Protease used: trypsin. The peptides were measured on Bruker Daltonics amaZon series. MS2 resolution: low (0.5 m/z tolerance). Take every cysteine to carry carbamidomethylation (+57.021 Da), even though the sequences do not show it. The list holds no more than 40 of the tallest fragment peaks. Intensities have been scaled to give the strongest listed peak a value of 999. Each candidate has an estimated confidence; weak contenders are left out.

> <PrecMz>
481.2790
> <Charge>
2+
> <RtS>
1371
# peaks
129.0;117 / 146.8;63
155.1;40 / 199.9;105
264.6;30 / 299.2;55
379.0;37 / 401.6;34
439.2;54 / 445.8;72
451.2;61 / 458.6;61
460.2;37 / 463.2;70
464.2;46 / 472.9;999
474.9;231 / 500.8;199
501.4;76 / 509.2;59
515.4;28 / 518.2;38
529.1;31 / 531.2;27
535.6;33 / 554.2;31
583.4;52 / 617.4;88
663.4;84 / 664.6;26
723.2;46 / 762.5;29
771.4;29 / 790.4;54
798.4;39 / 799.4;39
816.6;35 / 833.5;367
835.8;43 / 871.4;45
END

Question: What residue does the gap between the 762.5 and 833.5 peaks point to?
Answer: A gap of 71.0 fits alanine (A), residue mass 71.0.

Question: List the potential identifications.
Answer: {"KAVQVGMTK": "firm"}

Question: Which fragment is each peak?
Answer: {"y1-H2O": 129.0, "b2": 199.9, "b3": 299.2, "y3": 379.0, "b5-NH3": 509.2, "y5-NH3": 518.2, "b6": 583.4, "y6": 663.4, "y6 13C": 664.6, "y7": 762.5, "b8-NH3": 798.4, "y8": 833.5}

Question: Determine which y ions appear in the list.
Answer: y3, y6, y7 and y8.

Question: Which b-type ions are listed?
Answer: b2, b3 and b6.

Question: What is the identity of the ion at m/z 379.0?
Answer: What appears at m/z 379.0 is y3, namely the last 3 residues (MTK), charge 1+.